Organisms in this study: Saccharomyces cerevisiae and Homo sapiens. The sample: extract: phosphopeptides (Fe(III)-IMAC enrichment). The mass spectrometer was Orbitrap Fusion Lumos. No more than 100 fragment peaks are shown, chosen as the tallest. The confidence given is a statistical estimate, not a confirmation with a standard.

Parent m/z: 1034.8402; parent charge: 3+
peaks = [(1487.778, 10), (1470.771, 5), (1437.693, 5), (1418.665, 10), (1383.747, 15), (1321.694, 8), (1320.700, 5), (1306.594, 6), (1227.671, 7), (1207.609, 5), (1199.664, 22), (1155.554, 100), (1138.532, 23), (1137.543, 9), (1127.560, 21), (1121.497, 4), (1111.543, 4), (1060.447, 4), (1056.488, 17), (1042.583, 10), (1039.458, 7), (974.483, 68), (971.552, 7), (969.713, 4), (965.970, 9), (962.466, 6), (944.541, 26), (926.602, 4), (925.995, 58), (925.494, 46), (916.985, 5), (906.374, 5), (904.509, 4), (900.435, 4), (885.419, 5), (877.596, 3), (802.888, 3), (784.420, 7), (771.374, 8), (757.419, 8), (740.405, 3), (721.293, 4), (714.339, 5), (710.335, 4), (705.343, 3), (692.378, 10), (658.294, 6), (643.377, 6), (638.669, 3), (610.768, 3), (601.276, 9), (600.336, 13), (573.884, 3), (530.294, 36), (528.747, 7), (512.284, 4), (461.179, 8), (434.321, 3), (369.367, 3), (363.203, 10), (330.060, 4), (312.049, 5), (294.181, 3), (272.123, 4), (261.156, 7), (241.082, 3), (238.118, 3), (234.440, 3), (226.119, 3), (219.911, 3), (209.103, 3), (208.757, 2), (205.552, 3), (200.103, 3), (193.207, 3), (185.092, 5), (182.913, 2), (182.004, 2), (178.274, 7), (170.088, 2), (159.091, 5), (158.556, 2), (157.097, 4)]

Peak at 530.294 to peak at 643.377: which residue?
Gap of 113.083 observed, consistent with residue mass 113.084 for leucine or isoleucine (L/I).

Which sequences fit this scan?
{"HATQYGLNNGVPPVS(ph)PYGQATINLPTANK": 0.99}

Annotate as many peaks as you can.
157.097 -> internal GV; 200.103 -> internal QA; 209.103 -> b(2); 261.156 -> y(2); 294.181 -> internal VPP; 461.179 -> internal PPVS(ph); 512.284 -> y(5)-H2O; 528.747 -> b(10)++; 530.294 -> y(5); 601.276 -> b(5); 643.377 -> y(6); 658.294 -> b(6); 721.293 -> internal PPVS(ph)PY; 757.419 -> y(7); 771.374 -> b(7); 885.419 -> b(8); 925.494 -> y(18)-H3PO4++; 925.995 -> y(18)-H3PO4++ iso1; 965.970 -> y(18)-NH3++; 971.552 -> y(9); 974.483 -> y(18)++; 1039.458 -> b(10)-NH3; 1042.583 -> y(10); 1056.488 -> b(10); 1127.560 -> a(11); 1137.543 -> b(11)-H2O; 1138.532 -> b(11)-NH3; 1155.554 -> b(11); 1227.671 -> y(12); 1470.771 -> y(14)-NH3; 1487.778 -> y(14)